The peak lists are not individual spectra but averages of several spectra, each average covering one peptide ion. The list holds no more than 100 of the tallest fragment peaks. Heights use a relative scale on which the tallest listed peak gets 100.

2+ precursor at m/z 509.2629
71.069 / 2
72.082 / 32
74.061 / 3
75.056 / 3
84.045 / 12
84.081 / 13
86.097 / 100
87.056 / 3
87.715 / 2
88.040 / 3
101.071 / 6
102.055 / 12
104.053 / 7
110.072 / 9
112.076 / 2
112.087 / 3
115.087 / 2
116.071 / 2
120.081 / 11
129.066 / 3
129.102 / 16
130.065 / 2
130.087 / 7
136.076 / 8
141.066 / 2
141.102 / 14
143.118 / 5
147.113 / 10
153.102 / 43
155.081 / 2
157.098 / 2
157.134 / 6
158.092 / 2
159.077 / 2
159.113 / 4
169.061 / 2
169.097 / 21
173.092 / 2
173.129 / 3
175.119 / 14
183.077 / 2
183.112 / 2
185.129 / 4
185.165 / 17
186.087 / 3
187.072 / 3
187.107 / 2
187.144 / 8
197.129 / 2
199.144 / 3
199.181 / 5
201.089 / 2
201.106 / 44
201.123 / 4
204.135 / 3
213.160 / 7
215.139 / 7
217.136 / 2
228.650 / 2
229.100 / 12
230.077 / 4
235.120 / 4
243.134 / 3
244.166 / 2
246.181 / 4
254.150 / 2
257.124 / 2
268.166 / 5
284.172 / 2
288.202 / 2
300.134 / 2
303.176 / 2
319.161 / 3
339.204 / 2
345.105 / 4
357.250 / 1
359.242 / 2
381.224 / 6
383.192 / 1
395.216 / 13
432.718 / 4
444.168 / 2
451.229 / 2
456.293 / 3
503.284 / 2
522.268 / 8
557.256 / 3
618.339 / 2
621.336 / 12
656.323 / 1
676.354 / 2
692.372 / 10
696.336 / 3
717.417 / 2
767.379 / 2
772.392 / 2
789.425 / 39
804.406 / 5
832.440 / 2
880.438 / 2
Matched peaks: a2 (201.106); y7 (789.425); imm(V) (72.082); y1 (175.119); y7++ (395.216); y5 (621.336); imm(E) (102.055); b2 (229.100); imm(E-H2O) (84.045); imm(F) (120.081); y6 (692.372); y4 (522.268); imm(M) (104.053); internal PAV (268.166); imm(R-NH3) (112.087); y3 (451.229); y1-NH3 (158.092); internal PAVA (339.204); internal MPA (300.134); y7-NH3 (772.392)
ID: PMPAVAFER, very strong
Mods: none; Elemental formula: C46H72N12O12S; Calculated mass: 1016.5113 Da; Bond coverage: 6 of 8; Residues whose order the peaks leave open: P1-M2, F7-E8

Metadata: The sample was prepared from Escherichia coli. Precursor fragmentation: HCD.